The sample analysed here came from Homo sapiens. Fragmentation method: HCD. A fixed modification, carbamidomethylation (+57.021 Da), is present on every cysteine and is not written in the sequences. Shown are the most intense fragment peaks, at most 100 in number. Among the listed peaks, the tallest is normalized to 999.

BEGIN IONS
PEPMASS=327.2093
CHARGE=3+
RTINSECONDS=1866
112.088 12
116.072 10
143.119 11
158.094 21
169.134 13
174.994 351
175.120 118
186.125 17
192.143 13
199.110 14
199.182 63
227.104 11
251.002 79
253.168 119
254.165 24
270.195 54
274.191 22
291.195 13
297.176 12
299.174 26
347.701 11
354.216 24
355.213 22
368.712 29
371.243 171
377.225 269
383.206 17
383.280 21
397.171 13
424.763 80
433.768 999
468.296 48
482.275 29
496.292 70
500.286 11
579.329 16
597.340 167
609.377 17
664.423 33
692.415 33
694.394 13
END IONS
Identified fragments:
175.120: y1 +R
274.191: y2 +V
371.243: y3 +P
186.125: y3(2+)
500.286: y4 +E
597.340: y5 +P
299.174: y5(2+)
377.225: y6(2+) +R
433.768: y7(2+) +L
383.280: b3 +LLR
192.143: b3(2+)
609.377: b5 +PE
158.094: y1-NH3
354.216: y3-NH3
482.275: y4-H2O
579.329: y5-H2O
368.712: y6-NH3(2+)
424.763: y7-H2O(2+)
199.182: a2
199.110: PE-CO internal
227.104: PE internal
254.165: RP internal
270.195: LR internal
383.206: RPE internal
496.292: LRPE internal
112.088: imm(R-NH3)
Rank 1: LLRPEPVR
Confidence: confident, 99%
Calculated mass: 978.5974 Da | Mass error: +8.8 ppm | Share of listed intensity explained: 75% | Bonds covered: 7 of 7 | Protein: Creatine kinase U-type, mitochondrial (CKMT1A, P12532) | Species: Homo sapiens | Measured neutral mass: 978.606 Da | Order taken from the database: none